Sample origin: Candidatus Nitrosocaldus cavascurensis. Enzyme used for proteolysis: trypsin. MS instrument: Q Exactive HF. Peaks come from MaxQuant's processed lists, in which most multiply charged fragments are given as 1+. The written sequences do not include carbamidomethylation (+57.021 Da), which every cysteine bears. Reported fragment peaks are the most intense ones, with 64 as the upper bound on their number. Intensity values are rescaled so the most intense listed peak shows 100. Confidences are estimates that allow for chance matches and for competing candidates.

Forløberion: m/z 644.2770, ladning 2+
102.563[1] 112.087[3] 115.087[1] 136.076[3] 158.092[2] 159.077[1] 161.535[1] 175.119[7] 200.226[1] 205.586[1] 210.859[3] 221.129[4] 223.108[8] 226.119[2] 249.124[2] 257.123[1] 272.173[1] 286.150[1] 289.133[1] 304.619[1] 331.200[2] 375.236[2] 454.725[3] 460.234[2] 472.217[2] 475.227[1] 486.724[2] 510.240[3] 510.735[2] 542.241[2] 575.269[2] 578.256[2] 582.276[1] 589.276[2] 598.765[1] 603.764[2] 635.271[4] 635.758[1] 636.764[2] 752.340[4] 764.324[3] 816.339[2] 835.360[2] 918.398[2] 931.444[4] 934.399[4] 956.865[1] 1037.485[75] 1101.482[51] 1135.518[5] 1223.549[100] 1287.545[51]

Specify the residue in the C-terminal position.
R, that is, arginine.

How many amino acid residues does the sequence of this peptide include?
10 amino acid residues.

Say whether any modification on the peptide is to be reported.
Yes, this peptide carries oxidation on M8.

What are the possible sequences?
ADERYEAM[Oxidation]MR [high]; alternatively ADERYEAMM[Oxidation]R [very low]
These differ only in where the modification sits.

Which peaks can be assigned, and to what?
y(1) +R 175.119 | y(6) 816.339 | y(7)(2+) +R 486.724 | y(8) +E 1101.482 | b(4) 472.217 | b(6) +YE 764.324 | b(7) +A 835.360 | y(1)-17 158.092 | y(2)-17 289.133 | y(4)-64 460.234 | y(5)-64 589.276 | y(6)-64 752.340 | y(7)-64(2+) 454.725 | y(8)-64 1037.485 | y(8)-18(2+) 542.241 | b(8)-64 918.398 | a(2) 159.077 | parent-17(2+) 635.758 | parent 1287.545 | int. ERYE 578.256 | R-17 immonium 112.087 | Y immonium 136.076

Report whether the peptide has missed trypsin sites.
It contains 1, located after R4.